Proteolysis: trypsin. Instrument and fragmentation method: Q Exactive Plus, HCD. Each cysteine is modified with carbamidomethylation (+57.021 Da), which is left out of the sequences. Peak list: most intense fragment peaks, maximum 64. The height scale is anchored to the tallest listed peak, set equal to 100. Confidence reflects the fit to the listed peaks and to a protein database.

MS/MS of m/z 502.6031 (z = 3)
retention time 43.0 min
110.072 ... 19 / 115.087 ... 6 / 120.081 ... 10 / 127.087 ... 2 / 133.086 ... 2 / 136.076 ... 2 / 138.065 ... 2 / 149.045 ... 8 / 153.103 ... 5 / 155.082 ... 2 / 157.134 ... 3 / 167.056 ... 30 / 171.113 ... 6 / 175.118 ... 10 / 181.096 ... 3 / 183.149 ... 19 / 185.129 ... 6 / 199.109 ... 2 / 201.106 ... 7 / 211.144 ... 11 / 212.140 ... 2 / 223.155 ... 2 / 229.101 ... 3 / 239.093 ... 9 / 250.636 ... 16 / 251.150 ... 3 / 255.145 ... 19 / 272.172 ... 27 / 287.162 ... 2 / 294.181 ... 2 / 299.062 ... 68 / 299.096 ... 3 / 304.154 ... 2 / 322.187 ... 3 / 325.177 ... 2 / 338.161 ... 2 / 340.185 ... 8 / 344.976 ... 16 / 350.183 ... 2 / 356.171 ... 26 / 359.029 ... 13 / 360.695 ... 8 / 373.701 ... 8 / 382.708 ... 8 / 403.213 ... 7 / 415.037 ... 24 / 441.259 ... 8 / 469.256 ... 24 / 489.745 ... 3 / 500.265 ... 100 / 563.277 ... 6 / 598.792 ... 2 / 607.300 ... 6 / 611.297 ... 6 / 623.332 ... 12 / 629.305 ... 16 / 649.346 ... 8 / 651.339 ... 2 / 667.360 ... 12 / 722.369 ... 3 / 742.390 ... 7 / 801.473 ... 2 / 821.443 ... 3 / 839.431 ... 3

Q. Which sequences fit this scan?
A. FAHLPTPLEPMPR
Confidence in the match: 0.99

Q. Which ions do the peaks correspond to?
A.
500.265: y4
272.172: y2
356.171: b3
469.256: b4
255.145: y2-NH3
110.072: immonium H
183.149: internal LP-CO
629.305: y5
250.636: y4²⁺
667.360: b6
211.144: internal LP
175.118: y1
120.081: immonium F
340.185: internal PLE
649.346: b6-H2O
382.708: b7²⁺
373.701: b7-H2O²⁺
441.259: a4
201.106: internal PM-CO
742.390: y6
403.213: y3
171.113: internal PT-CO
611.297: y5-H2O
229.101: internal PM
322.187: internal AHL
251.150: internal HL
181.096: internal PT-H2O
223.155: internal HL-CO
325.177: b6-H2O²⁺
338.161: b3-H2O
199.109: internal PT

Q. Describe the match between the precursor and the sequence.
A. A theoretical m/z of 502.6026 puts the error at +0.9 ppm.

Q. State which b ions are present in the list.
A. b3, b4, b6 and b7.